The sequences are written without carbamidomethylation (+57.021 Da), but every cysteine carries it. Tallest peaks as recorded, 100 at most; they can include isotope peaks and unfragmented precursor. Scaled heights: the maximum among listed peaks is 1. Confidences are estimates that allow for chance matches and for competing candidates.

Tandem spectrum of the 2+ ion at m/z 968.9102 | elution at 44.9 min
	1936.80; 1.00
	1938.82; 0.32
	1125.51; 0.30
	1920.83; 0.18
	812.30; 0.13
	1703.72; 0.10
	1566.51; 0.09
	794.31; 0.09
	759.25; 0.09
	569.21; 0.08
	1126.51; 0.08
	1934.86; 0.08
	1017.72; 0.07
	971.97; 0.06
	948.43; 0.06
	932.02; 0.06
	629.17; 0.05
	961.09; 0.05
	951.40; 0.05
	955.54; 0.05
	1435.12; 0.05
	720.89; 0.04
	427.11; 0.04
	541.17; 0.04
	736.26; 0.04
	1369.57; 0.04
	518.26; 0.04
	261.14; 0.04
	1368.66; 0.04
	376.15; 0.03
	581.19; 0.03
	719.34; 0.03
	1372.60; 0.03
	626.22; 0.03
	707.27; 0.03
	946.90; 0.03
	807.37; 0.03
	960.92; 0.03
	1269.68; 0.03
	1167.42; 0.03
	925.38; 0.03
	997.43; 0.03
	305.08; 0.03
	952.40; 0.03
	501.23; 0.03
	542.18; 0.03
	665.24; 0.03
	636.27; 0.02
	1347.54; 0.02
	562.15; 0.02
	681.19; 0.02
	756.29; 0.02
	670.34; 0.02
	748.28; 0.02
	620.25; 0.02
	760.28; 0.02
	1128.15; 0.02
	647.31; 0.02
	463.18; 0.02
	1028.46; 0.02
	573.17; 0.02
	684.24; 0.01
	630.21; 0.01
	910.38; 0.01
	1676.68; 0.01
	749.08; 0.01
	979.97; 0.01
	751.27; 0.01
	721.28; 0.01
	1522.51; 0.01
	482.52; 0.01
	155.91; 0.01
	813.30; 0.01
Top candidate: FSSSCGWPSFFEQENK
Confidence: 90%
Lower-ranked matches: -
Modifications: only the fixed ones
Formula: C87H117N21O28S
Mass error: -2.0 ppm
Share of listed intensity explained: 20%
Bond coverage: 7 of 15
Neutral mass: 1935.806 Da
Order not fixed by the main ion series: F1-C5, S9-F11, Q13-E14, N15-K16
Peaks accounted for:
mz,ion
518.26,y4
647.31,y5
1028.46,y8
1125.51,y9
569.21,b5
626.22,b6
812.30,b7
1676.68,b14
501.23,y4-NH3
794.31,b7-H2O
813.30,b7 isotope
1126.51,y9 isotope

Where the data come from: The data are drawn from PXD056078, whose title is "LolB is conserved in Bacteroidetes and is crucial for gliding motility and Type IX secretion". Species of origin: Flavobacterium johnsoniae. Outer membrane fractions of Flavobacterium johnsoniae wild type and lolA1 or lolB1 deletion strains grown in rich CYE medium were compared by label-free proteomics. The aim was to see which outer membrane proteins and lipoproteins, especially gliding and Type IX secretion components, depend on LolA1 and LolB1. Cleavage enzyme: trypsin. Acquired on timsTOF Pro.